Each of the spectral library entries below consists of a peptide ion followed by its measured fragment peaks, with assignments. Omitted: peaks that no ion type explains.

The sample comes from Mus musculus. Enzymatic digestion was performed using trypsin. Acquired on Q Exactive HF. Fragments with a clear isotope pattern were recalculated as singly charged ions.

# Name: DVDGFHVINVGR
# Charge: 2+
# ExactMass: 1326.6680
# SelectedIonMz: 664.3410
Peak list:
175.12/2 <y1>
187.11/6 <a2>
215.10/4 <b2>
397.74/8 <y7++>
499.78/7 <y9++>
557.29/8 <y10++>
558.34/21 <y5>
606.83/3 <y11++>
657.40/23 <y6>
671.27/6 <b6>
794.46/15 <y7>
883.43/3 <b8>
1327.68/100 <precursor>
Chance of being right: 0.99

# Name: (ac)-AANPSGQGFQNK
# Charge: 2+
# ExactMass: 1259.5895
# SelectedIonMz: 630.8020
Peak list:
147.11/5 <y1>
167.08/2 <b2-H2O>
185.09/13 <b2>
243.15/9 <y2-H2O>
261.16/3 <y2>
271.14/6 <a3>
299.13/4 <b3>
370.17/2 <int. ANPS>
389.21/2 <y3>
472.73/2 <y9-H2O++>
593.30/6 <y5>
778.39/11 <y7>
865.42/13 <y8>
962.47/100 <y9>
Chance of being right: 0.99

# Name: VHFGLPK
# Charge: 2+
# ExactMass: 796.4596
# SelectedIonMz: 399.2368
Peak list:
147.11/27 <y1>
209.14/16 <a2>
226.15/26 <y2-H2O>
237.13/53 <b2>
244.17/84 <y2>
318.18/4 <int. FGL>
384.20/7 <b3>
414.27/12 <y4>
441.22/6 <b4>
455.24/29 <int. HFGL>
526.31/8 <a5>
554.31/18 <b5>
561.34/65 <y5>
633.35/12 <b6-H2O>
698.40/100 <y6>
797.47/12 <precursor>
Chance of being right: 0.99

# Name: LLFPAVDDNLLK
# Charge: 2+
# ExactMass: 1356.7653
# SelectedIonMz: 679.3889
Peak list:
147.11/2 <y1>
169.10/6 <int. PA>
199.18/27 <a2>
227.18/35 <b2>
458.19/2 <int. DDNL>
487.32/3 <y4>
602.35/1 <y5>
717.38/4 <y6>
816.45/15 <y7>
887.49/16 <y8>
984.54/100 <y9>
1131.61/26 <y10>
Chance of being right: 0.99

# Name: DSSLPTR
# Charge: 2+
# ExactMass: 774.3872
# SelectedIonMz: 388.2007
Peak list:
171.11/2 <int. PT-CO>
173.13/5 <int. SL-CO>
175.07/23 <a2>
175.12/12 <y1>
185.06/8 <b2-H2O>
199.11/2 <int. PT>
201.12/3 <int. SL>
203.07/8 <b2>
259.14/2 <y2-NH3>
272.09/22 <b3-H2O>
276.17/5 <y2>
278.17/1 <y5-H2O++>
290.10/3 <b3>
355.21/2 <y3-H2O>
356.19/11 <y3-NH3>
373.22/100 <y3>
486.30/22 <y4>
555.33/1 <y5-H2O>
573.34/59 <y5>
660.37/1 <y6>
Chance of being right: 0.99

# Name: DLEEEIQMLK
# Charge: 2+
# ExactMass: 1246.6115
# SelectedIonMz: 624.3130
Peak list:
147.11/10 <y1>
201.12/100 <a2>
215.14/1 <int. LE-CO>
217.14/1 <int. ML-CO>
229.12/29 <b2>
231.10/2 <int. EE-CO>
241.08/8 <int. EE-H2O>
242.15/4 <int. IQ>
243.13/1 <int. LE>
245.13/2 <int. ML>
259.09/7 <int. EE>
260.20/5 <y2>
353.18/2 <int. EIQ-H2O>
358.16/6 <b3>
370.12/3 <int. EEE-H2O>
371.19/3 <int. EIQ>
373.19/3 <int. IQM>
388.14/3 <int. EEE>
391.24/13 <y3>
487.20/2 <b4>
500.23/1 <int. EEIQ>
501.29/4 <y4-H2O>
502.23/1 <int. EIQM>
502.27/5 <y4-NH3>
519.30/17 <y4>
616.25/2 <b5>
632.38/18 <y5>
761.42/20 <y6>
872.45/5 <y7-H2O>
890.46/34 <y7>
1001.50/10 <y8-H2O>
1019.51/49 <y8>
Chance of being right: 0.99